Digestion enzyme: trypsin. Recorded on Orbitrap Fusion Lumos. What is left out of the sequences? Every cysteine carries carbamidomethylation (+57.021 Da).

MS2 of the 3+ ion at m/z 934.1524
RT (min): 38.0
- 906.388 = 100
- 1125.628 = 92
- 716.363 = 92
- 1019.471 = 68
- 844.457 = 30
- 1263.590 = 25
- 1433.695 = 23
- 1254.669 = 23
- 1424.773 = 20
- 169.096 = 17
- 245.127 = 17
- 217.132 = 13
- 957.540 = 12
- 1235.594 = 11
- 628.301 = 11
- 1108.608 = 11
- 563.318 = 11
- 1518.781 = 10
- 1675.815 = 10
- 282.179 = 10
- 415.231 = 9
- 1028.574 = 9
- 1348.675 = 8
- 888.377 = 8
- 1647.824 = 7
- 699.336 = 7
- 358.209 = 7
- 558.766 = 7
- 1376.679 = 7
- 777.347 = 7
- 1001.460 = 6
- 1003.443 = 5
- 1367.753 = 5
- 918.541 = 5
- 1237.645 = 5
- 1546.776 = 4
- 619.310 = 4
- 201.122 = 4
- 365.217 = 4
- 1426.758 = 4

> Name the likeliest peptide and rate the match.
ELRNDYDIPFIGIEPAIKPAATNSR, probability 0.99

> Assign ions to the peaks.
169.096 (int. PA), 217.132 (int. PF-28), 245.127 (int. PF), 282.179 (int. PAI), 358.209 (int. IPF), 415.231 (int. PFIG), 558.766 (b9^2), 563.318 (y11^2), 619.310 (y6), 628.301 (b5), 699.336 (y7-17), 716.363 (y7), 844.457 (y8), 888.377 (b7-18), 906.388 (b7), 957.540 (y9), 1001.460 (b8-18), 1019.471 (b8), 1028.574 (y10), 1108.608 (y11-17), 1125.628 (y11), 1235.594 (a10), 1237.645 (y12-17), 1254.669 (y12), 1263.590 (b10), 1348.675 (a11), 1367.753 (y13), 1376.679 (b11), 1424.773 (y14), 1433.695 (b12), 1518.781 (a13), 1546.776 (b13), 1647.824 (a14), 1675.815 (b14)

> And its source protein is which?
Glutamate racemase (murI, A5FJA0), residues 84 to 108.